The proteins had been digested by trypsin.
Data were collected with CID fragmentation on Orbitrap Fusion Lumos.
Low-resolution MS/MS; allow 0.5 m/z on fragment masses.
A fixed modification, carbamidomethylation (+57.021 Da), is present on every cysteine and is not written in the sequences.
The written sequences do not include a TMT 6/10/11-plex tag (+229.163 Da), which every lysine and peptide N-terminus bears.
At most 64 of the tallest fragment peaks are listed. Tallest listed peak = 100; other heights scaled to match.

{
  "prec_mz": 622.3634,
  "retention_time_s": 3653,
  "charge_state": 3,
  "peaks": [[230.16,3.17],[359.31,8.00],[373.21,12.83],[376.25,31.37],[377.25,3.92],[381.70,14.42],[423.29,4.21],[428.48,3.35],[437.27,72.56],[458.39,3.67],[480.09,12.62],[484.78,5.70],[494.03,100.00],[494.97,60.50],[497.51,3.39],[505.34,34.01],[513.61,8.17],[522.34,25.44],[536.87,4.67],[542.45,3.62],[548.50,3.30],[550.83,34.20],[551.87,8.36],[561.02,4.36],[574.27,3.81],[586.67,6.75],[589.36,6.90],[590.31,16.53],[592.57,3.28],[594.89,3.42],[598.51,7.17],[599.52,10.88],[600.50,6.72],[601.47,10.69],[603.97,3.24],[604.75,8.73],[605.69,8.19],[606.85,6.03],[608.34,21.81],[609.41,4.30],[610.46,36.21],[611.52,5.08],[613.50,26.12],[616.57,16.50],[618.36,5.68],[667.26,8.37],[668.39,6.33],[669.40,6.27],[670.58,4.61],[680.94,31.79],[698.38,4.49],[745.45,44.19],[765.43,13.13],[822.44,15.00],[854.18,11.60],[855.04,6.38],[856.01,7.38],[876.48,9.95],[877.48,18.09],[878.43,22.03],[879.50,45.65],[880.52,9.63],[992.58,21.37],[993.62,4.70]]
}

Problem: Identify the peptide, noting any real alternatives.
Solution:
* HIQHQLGGFLEK, probability 99%

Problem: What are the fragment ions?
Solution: y1 = 376.25; y2 = 505.34; y3 = 618.36; y4 = 765.43; y5 = 822.44; y6 = 879.50; y7 = 992.58; y8(2+) = 561.02; b3 = 608.34; b4(2+) = 373.21; b5(2+) = 437.27; b6(2+) = 494.03; b7(2+) = 522.34; b8(2+) = 550.83; b10(2+) = 680.94; y1-NH3 = 359.31; b3-H2O = 590.31; b6-H2O(2+) = 484.78; b4 or b11(2+) = 745.45; precursor-H2O(3+) = 616.57; y1 13C = 377.25; b3 13C = 609.41; y6 13C = 880.52; y7 13C = 993.62

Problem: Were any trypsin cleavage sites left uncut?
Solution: The peptide contains none.

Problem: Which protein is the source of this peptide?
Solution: KAT8 regulatory NSL complex subunit 1 (KANSL1, Q7Z3B3), residues 316 to 327.

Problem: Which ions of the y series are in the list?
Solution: y1, y2, y3, y4, y5, y6, y7 and y8.